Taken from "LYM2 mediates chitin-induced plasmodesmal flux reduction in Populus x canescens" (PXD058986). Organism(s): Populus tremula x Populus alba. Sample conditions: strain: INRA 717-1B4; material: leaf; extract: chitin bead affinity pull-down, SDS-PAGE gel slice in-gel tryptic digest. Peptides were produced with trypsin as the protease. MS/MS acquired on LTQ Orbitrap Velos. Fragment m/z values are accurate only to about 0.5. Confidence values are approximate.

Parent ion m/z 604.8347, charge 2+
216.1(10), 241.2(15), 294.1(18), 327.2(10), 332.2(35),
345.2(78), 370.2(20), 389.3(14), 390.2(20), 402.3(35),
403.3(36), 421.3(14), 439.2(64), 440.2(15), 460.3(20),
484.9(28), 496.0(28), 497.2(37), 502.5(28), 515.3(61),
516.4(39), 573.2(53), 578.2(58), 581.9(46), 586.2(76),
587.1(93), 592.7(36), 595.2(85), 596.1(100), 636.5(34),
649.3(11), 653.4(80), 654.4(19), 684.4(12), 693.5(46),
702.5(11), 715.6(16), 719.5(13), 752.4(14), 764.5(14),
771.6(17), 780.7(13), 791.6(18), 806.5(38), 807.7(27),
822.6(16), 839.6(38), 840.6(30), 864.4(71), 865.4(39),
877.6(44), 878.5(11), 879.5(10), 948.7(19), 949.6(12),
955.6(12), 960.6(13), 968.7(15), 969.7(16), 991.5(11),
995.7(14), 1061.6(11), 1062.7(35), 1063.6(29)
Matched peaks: b2 at 241.2; y3 at 332.2; b3 at 370.2; y4 at 403.3; b4-H2O or b8++ at 439.2; y9++ at 484.9; y5 at 516.4; prec-H2O++ at 596.1; y6 at 653.4; y6 13C at 654.4; b6 at 693.5; y7 at 752.4; b7 at 806.5; y8-NH3 at 822.6; y8 at 839.6; b8 at 877.6; b8 13C at 878.5; b9 at 948.7; b9 13C at 949.6; y9 at 968.7; b10 at 1062.7; b10 13C at 1063.6
Possible peptides:
#1 (+27.99)-VLESVHIAANK	0.75